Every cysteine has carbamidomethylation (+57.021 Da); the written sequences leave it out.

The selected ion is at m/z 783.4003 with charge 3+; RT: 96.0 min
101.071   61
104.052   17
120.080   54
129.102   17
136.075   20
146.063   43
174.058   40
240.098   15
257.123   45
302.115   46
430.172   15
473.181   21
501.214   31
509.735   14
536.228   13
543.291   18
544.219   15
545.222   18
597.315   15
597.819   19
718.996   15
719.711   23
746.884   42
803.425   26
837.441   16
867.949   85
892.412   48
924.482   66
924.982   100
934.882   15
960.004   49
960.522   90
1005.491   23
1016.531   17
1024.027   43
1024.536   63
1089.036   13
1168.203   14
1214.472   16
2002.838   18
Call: (+42.01)-MQQALELALDRAEYVIESAR (confidence 90%)
Mods: acetylation on the N-terminus | Calculated monoisotopic mass: 2347.1842 Da | Bonds covered: 9 of 19 | Protein match: Transcription factor SPT20 homolog (SUPT20H, Q8NEM7) | Taxon: Homo sapiens
Peak identities:
mz,ion
101.071,immonium Q
104.052,immonium M
136.075,immonium Y
146.063,a1+
174.058,b1+
257.123,QQ internal
302.115,b2+
430.172,b3+
501.214,b4+
597.315,y10++
597.819,y10++ M+1
746.884,y13++
803.425,y14++
837.441,y7+
867.949,y15++
924.482,y16++
924.982,y16++ M+1
960.004,y17++
1024.027,y18++
1024.536,y18++ M+1

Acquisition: The sample was prepared from Homo sapiens. Conditions of this sample: extract: whole proteome; method: triplex SILAC (light/medium/heavy), basic reversed-phase fractionation, Q Exactive; silac mix: light lenalidomide 1 uM, medium lenalidomide 10 uM, heavy DMSO; fraction: 21. The sample was digested using trypsin. Spectra were acquired by HCD fragmentation.